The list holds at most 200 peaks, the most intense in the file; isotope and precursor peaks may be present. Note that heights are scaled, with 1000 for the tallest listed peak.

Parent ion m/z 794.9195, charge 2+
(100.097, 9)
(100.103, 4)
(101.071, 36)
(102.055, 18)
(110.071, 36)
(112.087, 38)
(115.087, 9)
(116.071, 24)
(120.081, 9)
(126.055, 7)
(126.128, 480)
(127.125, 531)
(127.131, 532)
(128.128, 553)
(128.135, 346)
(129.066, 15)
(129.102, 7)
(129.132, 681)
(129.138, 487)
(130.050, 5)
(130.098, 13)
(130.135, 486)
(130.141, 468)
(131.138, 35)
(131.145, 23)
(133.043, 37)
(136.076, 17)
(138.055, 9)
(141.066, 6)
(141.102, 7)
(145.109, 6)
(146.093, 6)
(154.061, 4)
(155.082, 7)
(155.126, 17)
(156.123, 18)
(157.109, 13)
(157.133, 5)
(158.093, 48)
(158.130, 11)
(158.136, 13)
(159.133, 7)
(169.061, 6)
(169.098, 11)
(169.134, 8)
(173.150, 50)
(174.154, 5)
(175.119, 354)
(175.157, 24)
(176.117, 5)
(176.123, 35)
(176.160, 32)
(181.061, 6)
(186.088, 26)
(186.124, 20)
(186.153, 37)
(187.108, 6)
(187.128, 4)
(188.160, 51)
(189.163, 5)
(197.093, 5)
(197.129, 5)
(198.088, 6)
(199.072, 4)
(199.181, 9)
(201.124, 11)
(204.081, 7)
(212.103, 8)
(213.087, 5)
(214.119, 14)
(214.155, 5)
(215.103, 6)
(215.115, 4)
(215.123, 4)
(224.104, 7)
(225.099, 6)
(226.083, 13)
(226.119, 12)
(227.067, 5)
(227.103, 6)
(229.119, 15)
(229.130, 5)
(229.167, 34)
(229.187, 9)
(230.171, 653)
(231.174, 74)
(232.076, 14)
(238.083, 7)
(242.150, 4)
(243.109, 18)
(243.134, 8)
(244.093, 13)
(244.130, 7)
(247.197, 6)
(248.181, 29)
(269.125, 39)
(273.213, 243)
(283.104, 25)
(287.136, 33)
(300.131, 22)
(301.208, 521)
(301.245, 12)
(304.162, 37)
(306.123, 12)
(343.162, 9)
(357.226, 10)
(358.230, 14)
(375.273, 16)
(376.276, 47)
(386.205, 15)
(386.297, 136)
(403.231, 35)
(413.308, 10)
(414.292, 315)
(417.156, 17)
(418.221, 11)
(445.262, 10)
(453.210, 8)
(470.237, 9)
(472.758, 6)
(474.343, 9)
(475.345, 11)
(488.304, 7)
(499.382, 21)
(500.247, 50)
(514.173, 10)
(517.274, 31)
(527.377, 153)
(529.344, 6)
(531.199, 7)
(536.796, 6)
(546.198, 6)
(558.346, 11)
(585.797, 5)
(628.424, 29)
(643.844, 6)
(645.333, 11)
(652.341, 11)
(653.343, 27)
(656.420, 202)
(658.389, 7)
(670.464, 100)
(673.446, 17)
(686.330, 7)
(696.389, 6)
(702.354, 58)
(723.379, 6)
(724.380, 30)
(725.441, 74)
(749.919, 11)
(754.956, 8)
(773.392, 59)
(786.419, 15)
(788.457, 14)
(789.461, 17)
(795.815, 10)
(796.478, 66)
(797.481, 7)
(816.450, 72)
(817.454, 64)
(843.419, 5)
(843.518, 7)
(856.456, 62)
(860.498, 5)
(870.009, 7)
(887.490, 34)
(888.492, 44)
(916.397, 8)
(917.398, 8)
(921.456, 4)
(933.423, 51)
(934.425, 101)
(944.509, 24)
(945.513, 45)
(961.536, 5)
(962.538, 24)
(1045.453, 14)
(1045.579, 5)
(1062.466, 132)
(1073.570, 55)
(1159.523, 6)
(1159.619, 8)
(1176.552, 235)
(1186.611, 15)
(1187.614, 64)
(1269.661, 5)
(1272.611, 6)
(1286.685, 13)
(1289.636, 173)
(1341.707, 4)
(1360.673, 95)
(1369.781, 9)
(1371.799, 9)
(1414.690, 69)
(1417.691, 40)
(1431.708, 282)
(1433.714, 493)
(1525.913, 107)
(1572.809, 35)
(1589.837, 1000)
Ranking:
- [TMT6plex]-AILEC[Carbamidomethyl]AGQNVER	confident
Modified residues: a TMT 6/10/11-plex tag on the N-terminus and carbamidomethylation on C5
Formula: C63[13C]4H114N19[15N]O22S
Calculated monoisotopic mass: 1587.8242 Da
Precursor error: +0.2 ppm
Matched intensity: 64%
Cleavages seen: 11 of 11
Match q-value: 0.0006
Protein match: Protein mono-ADP-ribosyltransferase PARP14 (PARP14, Q460N5)
Position in protein: 1261-1272
Organism: Homo sapiens
Residues the ladder does not order: none
Explained peaks: immonium Q 101.071, immonium E 102.055, immonium R-NH3 112.087, tag reporter 126.128, tag reporter 127.125, tag reporter 127.131, tag reporter 128.128, tag reporter 128.135, tag reporter 129.132, tag reporter 129.138, tag reporter 130.135, tag reporter 130.141, tag reporter 131.138, tag reporter 131.145, immonium C(cam) 133.043, y1-H2O 157.109, y1-NH3 158.093, y1 175.119, y1 isotope 176.123, tag ion 230.171, tag ion isotope 231.174, a1 273.213, y2-NH3 287.136, internal GQN 300.131, b1 301.208, y2 304.162, internal NVE 343.162, y3-NH3 386.205, a2 386.297, y3 403.231, b2 414.292, internal C[Carbamidomethyl]AGQ 417.156, a3 499.382, y4-NH3 500.247, y4 517.274, b3 527.377, a4 628.424, y5 645.333, b4 656.420, y6 702.354, y7 773.392, a5 788.457, b5 816.450, b5 isotope 817.454, b6 887.490, y8-NH3 916.397, y8-NH3 isotope 917.398, y8 933.423, b7 944.509, y9 1062.466, b9 1186.611

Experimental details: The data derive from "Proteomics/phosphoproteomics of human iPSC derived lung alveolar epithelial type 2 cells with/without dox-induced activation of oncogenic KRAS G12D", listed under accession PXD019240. Taxon: Homo sapiens. Experimental condition: strain: iPSC line with NKX2-1 GFP and SFTPC tdTomato reporters; material: iPSC-derived alveolar epithelial type 2 cells; genotype: doxycycline-inducible KRAS G12D in AAVS1; extract: whole proteome; tmt mix: doxycycline vs vehicle. Digestion of the proteins employed trypsin. Run on Q Exactive HF-X. Fragment m/z values are singly charged equivalents where a charge could be assigned, and as recorded otherwise.